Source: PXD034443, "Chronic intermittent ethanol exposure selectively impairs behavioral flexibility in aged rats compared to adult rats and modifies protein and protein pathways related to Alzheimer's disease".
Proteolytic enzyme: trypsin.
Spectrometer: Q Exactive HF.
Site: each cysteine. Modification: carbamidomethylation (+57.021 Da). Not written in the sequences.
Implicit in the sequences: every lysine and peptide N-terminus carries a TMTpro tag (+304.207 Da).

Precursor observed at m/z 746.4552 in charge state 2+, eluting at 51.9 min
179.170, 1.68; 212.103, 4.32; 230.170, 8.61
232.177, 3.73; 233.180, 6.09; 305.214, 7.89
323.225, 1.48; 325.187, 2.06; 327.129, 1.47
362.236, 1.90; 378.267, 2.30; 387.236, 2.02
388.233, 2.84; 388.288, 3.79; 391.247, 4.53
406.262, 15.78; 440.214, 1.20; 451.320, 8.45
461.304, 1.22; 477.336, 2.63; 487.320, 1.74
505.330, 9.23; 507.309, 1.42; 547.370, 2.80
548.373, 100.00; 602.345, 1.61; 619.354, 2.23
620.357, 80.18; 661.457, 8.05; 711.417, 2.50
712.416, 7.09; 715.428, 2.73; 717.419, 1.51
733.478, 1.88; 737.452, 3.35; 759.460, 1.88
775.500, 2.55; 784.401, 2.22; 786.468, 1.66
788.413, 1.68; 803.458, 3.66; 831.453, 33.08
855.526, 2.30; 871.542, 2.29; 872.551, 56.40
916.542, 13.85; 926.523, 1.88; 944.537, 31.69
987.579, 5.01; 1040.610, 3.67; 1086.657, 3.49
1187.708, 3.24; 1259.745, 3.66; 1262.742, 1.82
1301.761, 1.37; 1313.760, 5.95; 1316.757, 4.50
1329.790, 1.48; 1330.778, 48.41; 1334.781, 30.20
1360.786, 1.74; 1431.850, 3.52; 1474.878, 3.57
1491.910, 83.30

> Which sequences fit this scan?
1. TVDPNIPK, 99%

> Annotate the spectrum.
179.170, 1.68 [n/a]; 212.103, 4.32 [PN internal]; 230.170, 8.61 [n/a]
232.177, 3.73 [n/a]; 233.180, 6.09 [n/a]; 305.214, 7.89 [intact tag]
323.225, 1.48 [n/a]; 325.187, 2.06 [PNI internal]; 327.129, 1.47 [DPN internal]
362.236, 1.90 [n/a]; 378.267, 2.30 [a1]; 387.236, 2.02 [n/a]
388.233, 2.84 [n/a]; 388.288, 3.79 [n/a]; 391.247, 4.53 [n/a]
406.262, 15.78 [b1]; 440.214, 1.20 [DPNI internal]; 451.320, 8.45 [y1]
461.304, 1.22 [n/a]; 477.336, 2.63 [a2]; 487.320, 1.74 [b2-H2O]
505.330, 9.23 [b2]; 507.309, 1.42 [n/a]; 547.370, 2.80 [n/a]
548.373, 100.00 [y2]; 602.345, 1.61 [b3-H2O]; 619.354, 2.23 [n/a]
620.357, 80.18 [b3]; 661.457, 8.05 [y3]; 711.417, 2.50 [n/a]
712.416, 7.09 [n/a]; 715.428, 2.73 [n/a]; 717.419, 1.51 [n/a]
733.478, 1.88 [n/a]; 737.452, 3.35 [p-H2O²⁺]; 759.460, 1.88 [n/a]
775.500, 2.55 [y4]; 784.401, 2.22 [n/a]; 786.468, 1.66 [n/a]
788.413, 1.68 [n/a]; 803.458, 3.66 [a5]; 831.453, 33.08 [b5]
855.526, 2.30 [y5-NH3]; 871.542, 2.29 [n/a]; 872.551, 56.40 [y5]
916.542, 13.85 [a6]; 926.523, 1.88 [b6-H2O]; 944.537, 31.69 [b6]
987.579, 5.01 [y6]; 1040.610, 3.67 [n/a]; 1086.657, 3.49 [y7]
1187.708, 3.24 [n/a]; 1259.745, 3.66 [n/a]; 1262.742, 1.82 [n/a]
1301.761, 1.37 [n/a]; 1313.760, 5.95 [n/a]; 1316.757, 4.50 [n/a]
1329.790, 1.48 [n/a]; 1330.778, 48.41 [n/a]; 1334.781, 30.20 [n/a]
1360.786, 1.74 [n/a]; 1431.850, 3.52 [n/a]; 1474.878, 3.57 [n/a]
1491.910, 83.30 [p]